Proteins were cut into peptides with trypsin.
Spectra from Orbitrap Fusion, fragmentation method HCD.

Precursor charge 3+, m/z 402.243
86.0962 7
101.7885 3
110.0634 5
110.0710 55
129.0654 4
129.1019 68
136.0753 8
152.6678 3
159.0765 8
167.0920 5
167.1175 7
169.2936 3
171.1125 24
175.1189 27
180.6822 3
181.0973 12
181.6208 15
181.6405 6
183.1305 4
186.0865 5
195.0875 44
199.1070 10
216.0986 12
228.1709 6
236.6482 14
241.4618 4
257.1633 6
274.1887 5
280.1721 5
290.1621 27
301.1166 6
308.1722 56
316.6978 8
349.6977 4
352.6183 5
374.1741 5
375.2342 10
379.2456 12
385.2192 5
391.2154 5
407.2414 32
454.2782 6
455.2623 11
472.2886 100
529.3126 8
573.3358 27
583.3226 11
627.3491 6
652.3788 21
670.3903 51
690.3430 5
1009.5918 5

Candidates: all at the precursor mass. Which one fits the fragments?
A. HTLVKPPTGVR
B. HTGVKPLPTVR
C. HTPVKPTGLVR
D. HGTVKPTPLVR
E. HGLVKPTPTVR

(E)
The b and y ions that match come to 3 for A, 5 for B, 2 for C, 3 for D and 11 for E.

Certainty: 0.99
Matched peaks:
472.2886 y4
308.1722 b3
110.0710 imm H
670.3903 y6
195.0875 b2
407.2414 b4
175.1189 y1
573.3358 y5
290.1621 b3-H2O
171.1125 int GL
652.3788 y6-H2O
236.6482 y4++
181.0973 int PT-H2O
379.2456 a4
455.2623 y4-NH3
199.1070 int PT
375.2342 y3
316.6978 b6++
86.0962 imm L/I
454.2782 y4-H2O
228.1709 int VK
257.1633 y2-NH3
274.1887 y2
167.0920 a2